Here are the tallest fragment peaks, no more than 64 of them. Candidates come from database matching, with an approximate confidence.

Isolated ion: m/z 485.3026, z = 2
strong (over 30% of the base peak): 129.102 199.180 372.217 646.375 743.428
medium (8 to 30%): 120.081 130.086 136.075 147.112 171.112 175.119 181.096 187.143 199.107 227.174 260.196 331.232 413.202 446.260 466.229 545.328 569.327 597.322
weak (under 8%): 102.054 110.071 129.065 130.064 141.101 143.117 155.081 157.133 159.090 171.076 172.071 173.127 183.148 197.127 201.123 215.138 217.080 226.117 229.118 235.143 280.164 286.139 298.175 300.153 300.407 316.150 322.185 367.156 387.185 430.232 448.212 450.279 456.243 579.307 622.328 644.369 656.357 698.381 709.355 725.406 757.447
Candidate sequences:
  LLPTVDALK (99%)
Modified residues: none
Chemical formula: C45H80N10O13
Theoretical neutral mass: 968.5906 Da
Backbone bonds with an ion: 7 of 8
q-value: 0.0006
Stretches of unproven order: none
Interpreted peaks:
  129.102 y(1)-H2O
  130.086 y(1)-NH3
  147.112 y(1)
  171.112 internal PT-CO
  173.127 internal TV-CO
  181.096 internal PT-H2O
  199.107 internal PT
  199.180 a(2)
  201.123 internal TV
  227.174 b(2)
  260.196 y(2)
  280.164 internal PTV-H2O
  286.139 internal VDA
  298.175 internal PTV
  300.153 internal DAL
  316.150 internal TVD
  331.232 y(3)
  372.217 y(7)²⁺
  387.185 internal TVDA
  413.202 internal PTVD
  446.260 y(4)
  545.328 y(5)
  597.322 internal PTVDAL
  646.375 y(6)
  743.428 y(7)

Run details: Proteins were proteolysed with trypsin. Spectrometer: Q Exactive HF.